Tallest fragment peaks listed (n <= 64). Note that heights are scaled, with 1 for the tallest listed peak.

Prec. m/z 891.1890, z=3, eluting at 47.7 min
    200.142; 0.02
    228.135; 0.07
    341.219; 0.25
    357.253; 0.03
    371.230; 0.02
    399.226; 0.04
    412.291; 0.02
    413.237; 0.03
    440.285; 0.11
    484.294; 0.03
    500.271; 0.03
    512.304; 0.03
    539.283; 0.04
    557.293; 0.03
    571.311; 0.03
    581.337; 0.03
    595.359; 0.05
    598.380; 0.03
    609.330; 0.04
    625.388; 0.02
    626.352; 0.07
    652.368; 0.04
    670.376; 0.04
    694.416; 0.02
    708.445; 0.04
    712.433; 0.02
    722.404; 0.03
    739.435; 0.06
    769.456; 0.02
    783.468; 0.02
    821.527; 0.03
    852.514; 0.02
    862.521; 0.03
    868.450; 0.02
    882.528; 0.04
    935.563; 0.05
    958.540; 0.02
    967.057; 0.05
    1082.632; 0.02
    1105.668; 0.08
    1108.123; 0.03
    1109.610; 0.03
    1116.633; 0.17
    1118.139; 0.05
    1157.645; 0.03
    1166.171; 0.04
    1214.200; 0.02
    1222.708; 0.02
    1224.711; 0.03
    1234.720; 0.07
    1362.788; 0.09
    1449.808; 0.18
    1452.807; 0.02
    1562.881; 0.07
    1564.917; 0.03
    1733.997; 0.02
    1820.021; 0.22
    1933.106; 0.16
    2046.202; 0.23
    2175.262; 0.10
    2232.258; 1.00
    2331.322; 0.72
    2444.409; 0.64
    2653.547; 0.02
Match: (cam)-GLLVGEILSAVLSQEGINILTHLPK (confidence 65%) or anything else (confidence 35%)
Observed mass: 2670.545 Da
Fragment annotation:
a2	200.142
b2	228.135
b3	341.219
y3	357.253
int. LSAV	371.230
int. LVGE	399.226
a4	412.291
int. GEIL	413.237
b4	440.285
y5	595.359
b6	626.352
y6	708.445
b7	739.435
y7	821.527
b8	852.514
y8	935.563
y18-NH3++	958.540
y18++	967.057
y10	1105.668
y21-NH3++	1108.123
y21++	1116.633
y22-NH3++	1157.645
y22++	1166.171
y23-NH3++	1214.200
y23++	1222.708
y11	1234.720
y12	1362.788
y13	1449.808
y14	1562.881
y17	1820.021
y18	1933.106
y19	2046.202
y20	2175.262
y21	2232.258
y22	2331.322
y23	2444.409

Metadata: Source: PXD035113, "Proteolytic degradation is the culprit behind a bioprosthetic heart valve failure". Sample origin: Homo sapiens. Enzymatic digestion was performed using trypsin. Mass spectrometer: maXis.